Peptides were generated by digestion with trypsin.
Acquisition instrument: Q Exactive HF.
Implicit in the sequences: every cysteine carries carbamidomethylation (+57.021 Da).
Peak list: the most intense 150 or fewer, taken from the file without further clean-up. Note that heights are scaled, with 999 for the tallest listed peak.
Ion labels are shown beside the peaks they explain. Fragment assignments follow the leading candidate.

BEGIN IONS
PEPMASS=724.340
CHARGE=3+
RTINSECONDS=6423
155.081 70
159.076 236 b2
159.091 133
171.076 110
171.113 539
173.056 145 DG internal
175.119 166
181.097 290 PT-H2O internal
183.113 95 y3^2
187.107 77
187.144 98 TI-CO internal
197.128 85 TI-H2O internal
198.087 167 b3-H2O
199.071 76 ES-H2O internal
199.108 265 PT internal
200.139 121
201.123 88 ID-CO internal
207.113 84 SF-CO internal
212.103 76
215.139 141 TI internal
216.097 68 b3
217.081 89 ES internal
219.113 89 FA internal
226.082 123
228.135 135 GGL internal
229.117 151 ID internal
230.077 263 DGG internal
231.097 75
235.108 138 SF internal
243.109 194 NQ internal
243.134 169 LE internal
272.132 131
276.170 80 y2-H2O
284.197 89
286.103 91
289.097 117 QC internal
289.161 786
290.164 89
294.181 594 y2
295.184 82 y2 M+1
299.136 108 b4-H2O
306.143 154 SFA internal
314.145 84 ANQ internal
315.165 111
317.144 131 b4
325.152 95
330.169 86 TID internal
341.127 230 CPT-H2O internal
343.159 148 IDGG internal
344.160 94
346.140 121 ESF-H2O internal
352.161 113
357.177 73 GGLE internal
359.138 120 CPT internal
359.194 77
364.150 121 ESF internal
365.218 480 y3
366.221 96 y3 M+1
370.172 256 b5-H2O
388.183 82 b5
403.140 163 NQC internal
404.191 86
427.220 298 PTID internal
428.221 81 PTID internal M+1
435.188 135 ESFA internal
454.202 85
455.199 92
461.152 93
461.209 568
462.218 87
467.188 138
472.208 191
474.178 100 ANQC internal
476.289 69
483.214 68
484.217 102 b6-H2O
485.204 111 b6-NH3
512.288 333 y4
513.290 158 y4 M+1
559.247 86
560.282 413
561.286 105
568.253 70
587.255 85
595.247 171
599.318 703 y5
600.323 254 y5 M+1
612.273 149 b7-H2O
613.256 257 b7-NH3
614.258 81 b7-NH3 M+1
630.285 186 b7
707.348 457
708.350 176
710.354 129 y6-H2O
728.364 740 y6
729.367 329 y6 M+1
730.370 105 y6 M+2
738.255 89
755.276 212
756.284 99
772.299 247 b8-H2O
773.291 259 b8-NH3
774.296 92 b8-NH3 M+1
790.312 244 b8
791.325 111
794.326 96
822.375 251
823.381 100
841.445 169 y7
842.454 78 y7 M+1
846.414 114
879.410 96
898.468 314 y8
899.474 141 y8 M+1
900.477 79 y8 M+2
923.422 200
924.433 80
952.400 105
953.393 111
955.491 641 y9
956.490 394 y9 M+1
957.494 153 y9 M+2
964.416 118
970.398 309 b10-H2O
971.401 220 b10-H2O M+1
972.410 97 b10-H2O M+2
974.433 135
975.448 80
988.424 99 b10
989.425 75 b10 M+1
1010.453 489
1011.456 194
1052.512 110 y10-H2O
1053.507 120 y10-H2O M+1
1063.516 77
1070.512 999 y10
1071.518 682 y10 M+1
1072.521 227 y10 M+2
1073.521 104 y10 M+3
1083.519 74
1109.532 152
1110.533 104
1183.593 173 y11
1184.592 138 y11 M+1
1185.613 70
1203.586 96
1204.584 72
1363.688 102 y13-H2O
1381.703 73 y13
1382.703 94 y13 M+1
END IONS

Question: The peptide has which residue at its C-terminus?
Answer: The residue is lysine (K).

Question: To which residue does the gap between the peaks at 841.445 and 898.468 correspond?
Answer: The gap comes to 57.023. The residue that fits is glycine (G), residue mass 57.021.

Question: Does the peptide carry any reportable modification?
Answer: Modifications to report: none.

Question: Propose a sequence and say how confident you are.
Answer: {"GTGTANQCPTIDGGLESFAFK": "99%"}
Further peaks fit a co-eluting peptide: GILGYTEDDVVSTDFVGDNR (3+, m/z 724.67): 171.113 = b2, 175.119 = y1, 284.197 = b3, 289.161 = y2, 404.191 = y3, 461.209 = y4, 560.282 = y5, 707.348 = y6, 822.375 = y7, 923.422 = y8, 1010.453 = y9